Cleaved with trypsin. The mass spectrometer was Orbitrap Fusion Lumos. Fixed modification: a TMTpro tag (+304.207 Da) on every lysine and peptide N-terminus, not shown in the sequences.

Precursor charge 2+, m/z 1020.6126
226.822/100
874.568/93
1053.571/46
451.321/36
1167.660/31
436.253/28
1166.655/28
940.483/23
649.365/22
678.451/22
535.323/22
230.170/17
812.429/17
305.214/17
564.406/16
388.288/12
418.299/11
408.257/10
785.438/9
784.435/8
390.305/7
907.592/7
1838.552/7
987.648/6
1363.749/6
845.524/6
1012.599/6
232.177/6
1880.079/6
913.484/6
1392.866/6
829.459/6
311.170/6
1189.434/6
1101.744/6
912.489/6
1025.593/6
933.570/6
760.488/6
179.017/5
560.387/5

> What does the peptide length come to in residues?
The peptide has 12 residues.

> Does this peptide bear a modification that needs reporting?
Modifications to report: none.

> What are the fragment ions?
451.32 -> y1 +K, 564.41 -> y2 +L, 678.45 -> y3 +N, 874.57 -> y5 +PV, 987.65 -> y6 +I, 436.25 -> b1 +M, 535.32 -> b2 +V, 649.37 -> b3 +N, 812.43 -> b4 +Y, 940.48 -> b5 +Q, 1053.57 -> b6 +L, 1166.66 -> b7 +I, 760.49 -> y4-17, 408.26 -> a1, 784.44 -> a4, 912.49 -> a5, 311.17 -> int. PVN, 305.21 -> intact tag, 913.48 -> a5 13C, 1167.66 -> b7 13C

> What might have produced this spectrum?
#1 MVNYQLIPVNLK, 99%

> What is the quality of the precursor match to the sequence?
Theoretical m/z = 1020.6122, thus error = +0.4 ppm.